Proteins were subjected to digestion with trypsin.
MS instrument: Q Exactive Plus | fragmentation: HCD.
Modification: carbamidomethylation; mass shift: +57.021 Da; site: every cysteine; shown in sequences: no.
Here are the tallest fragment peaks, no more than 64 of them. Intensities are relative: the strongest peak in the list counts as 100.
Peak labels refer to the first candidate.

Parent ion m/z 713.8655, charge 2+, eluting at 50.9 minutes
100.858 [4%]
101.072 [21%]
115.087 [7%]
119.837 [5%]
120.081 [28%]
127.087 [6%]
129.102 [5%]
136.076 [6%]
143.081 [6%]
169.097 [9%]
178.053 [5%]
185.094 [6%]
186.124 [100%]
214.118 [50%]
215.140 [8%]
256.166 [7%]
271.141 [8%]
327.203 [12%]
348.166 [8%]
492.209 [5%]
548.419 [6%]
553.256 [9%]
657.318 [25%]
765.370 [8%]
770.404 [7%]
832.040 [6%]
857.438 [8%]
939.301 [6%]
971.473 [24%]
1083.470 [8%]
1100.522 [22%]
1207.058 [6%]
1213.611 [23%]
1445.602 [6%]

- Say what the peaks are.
  y2 +AR[+10.0083] 256.166 | y9 971.473 | y10 +E 1100.522 | y11 +L 1213.611 | b2 +NV 214.118 | b3 +L 327.203 | b6 +ENS 657.318 | b7 +L 770.404 | b8 +S 857.438 | b5-NH3 553.256 | a2 186.124

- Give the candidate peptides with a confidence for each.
  NVLENSLSEANAR[+10.0083], probability 99%

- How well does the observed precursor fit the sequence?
  The calculated m/z is 713.8616, so the error is +5.4 ppm.

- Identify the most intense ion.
  The ion a2 accounts for m/z 186.124: the first 2 residues (NV), charge 1+, minus CO.

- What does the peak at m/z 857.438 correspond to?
  The m/z 857.438 peak is b8, meaning the first 8 residues (NVLENSLS), charge 1+.